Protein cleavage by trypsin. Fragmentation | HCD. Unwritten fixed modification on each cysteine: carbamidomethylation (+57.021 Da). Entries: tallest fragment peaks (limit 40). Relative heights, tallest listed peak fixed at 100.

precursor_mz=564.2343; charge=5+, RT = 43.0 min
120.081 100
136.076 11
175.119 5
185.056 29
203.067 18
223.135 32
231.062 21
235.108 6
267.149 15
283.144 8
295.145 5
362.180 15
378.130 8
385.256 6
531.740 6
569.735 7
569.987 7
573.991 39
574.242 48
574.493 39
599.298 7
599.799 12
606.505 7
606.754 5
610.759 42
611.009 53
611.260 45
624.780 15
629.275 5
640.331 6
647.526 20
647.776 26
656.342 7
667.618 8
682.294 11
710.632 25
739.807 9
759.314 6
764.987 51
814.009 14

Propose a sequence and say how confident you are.
DDFFYEDRNHDDWSHDYDNRR
Probability correct: 0.99
Other contenders: none close

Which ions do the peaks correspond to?
120.08 -> immonium F; 136.08 -> immonium Y; 175.12 -> y1; 203.07 -> a2; 223.14 -> y3++; 231.06 -> b2; 267.15 -> int. FF-CO; 295.15 -> int. FF; 362.18 -> y5++; 378.13 -> b3; 531.74 -> y8++; 624.78 -> y9++; 629.28 -> y14+++; 667.62 -> y15+++; 682.29 -> y10++; 710.63 -> y16+++; 739.81 -> y11++; 764.99 -> y17+++; 814.01 -> y18+++

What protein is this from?
RNA-binding protein 7 (RBM7, Q9Y580), residues 233 to 253.

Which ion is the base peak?
Peak m/z 120.081 -> immonium F: the immonium ion of phenylalanine.

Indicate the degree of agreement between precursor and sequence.
From the calculated m/z, 564.2320, an error of +4.1 ppm follows.